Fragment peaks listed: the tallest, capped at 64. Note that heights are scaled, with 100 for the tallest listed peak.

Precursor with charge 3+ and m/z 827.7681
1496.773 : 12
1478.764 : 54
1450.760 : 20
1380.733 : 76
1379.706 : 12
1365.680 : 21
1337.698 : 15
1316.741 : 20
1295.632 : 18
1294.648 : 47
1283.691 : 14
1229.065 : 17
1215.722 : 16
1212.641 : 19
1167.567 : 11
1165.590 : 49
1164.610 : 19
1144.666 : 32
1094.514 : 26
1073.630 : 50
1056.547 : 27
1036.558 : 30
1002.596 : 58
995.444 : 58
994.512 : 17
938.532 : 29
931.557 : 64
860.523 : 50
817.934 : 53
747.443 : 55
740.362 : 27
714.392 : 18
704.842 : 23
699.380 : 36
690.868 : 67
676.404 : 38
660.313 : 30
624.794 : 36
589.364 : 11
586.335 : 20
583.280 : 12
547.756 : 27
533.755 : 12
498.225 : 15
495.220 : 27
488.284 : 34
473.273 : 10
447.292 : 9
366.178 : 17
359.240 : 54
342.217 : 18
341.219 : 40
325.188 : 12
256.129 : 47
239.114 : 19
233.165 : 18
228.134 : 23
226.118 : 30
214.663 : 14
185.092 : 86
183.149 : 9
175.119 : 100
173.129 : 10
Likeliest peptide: VEHEISEGNVATAAAAALASAATKAK, very strong
Calculated monoisotopic mass: 2480.2871 Da
Precursor error: -1.9 ppm
Matched intensity: 36%
Backbone bonds with an ion: 15 of 25
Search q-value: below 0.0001
Observed mass: 2480.282 Da
Assigned peaks:
- y4, 447.292
- y6, 589.364
- y7, 676.404
- y8, 747.443
- y9, 860.523
- y10, 931.557
- y11, 1002.596
- y12, 1073.630
- y13, 1144.666
- y14, 1215.722
- y15, 1316.741
- b3, 366.178
- b4, 495.220
- b9, 995.444
- b9++, 498.225
- b10, 1094.514
- b10++, 547.756
- b11++, 583.280
- b14++, 704.842
- b15++, 740.362
- b12-H2O++, 624.794
- b13-H2O++, 660.313

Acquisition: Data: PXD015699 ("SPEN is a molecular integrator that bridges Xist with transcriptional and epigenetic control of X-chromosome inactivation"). The sample comes from Mus musculus. Sample conditions: material: nuclear extract; extract: GFP-trap immunoprecipitate. For digestion, trypsin was used. Mass spectrometer Q Exactive HF-X, fragmentation HCD.